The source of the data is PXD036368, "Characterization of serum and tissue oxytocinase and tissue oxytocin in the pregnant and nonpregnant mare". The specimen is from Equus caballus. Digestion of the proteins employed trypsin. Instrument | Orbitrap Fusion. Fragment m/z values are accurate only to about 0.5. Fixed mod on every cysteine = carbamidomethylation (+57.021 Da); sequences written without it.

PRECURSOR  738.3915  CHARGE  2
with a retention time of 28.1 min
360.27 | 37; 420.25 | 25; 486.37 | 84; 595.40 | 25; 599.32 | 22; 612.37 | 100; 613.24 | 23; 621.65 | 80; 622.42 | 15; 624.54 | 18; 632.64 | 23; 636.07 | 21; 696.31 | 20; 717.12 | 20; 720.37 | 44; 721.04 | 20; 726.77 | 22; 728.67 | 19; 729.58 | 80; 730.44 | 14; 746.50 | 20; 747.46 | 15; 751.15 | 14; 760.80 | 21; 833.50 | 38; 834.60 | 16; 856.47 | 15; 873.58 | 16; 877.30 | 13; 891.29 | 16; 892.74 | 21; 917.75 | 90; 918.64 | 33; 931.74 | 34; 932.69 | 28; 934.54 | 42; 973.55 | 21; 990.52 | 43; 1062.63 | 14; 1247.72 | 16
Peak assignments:
486.37	y_4
599.32	y_5 +L
746.50	y_6 +F
833.50	y_7 +S
934.54	y_8 +T
1062.63	y_9 +Q
1247.72	y_11 +AN
624.54	y_11++
877.30	b_8
990.52	b_9 +L
973.55	b_9-NH3
729.58	prec-H2O++
834.60	y_7 M+1
Rank 1: VEANQTSFLPIEK
Est. probability: 0.99
Molecular formula: C66H106N16O22
Error: +1.1 ppm
Intensity explained: 35%
Backbone bonds with an ion: 7 of 12
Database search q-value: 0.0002
Protein match: Bile acid-CoA:amino acid N-acyltransferase (BAAT, F7CVD9)
Position in protein: 352-364
Protein's organism: Equus caballus
Residues whose order the peaks leave open: V1-E2, A3-N4, P10-K13